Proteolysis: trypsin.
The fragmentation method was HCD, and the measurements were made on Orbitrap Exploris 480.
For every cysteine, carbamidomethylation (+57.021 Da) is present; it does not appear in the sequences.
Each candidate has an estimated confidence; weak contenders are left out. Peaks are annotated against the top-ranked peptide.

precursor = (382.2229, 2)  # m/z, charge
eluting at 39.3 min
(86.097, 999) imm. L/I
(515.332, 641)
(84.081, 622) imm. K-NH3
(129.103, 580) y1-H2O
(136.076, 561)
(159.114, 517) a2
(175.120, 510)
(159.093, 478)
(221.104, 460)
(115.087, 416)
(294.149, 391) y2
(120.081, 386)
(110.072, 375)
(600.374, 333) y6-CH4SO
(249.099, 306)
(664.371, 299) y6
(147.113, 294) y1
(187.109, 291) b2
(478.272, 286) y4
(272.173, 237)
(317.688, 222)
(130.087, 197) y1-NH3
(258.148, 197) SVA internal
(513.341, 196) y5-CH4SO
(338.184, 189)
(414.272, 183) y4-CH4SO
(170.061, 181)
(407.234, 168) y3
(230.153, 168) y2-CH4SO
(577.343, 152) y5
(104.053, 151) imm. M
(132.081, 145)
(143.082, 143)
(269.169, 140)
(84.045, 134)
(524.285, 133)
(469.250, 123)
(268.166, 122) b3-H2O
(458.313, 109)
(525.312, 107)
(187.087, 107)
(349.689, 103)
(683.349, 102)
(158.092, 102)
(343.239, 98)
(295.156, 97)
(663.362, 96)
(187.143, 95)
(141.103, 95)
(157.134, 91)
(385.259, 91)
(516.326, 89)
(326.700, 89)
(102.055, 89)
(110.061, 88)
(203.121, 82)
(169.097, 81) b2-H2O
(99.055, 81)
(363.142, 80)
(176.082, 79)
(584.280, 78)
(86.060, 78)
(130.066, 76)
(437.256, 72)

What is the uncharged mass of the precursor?
By the relation M = (m/z − 1.00728) × 2, M is 762.431 Da.

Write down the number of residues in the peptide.
It has 7 residues.

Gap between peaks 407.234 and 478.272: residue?
The gap amounts to 71.038; the matching residue is alanine (A) at residue mass 71.037.

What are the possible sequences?
VSVAIM(ox)K
Confidence: 0.99

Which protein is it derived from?
Cytoplasmic aconitate hydratase (A0A8R1WGX6), residues 383 to 389 (not unique: other genes encoding it, 1).

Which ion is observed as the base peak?
You are looking at imm. L/I at m/z 86.097, which corresponds to the immonium ion of leucine or isoleucine.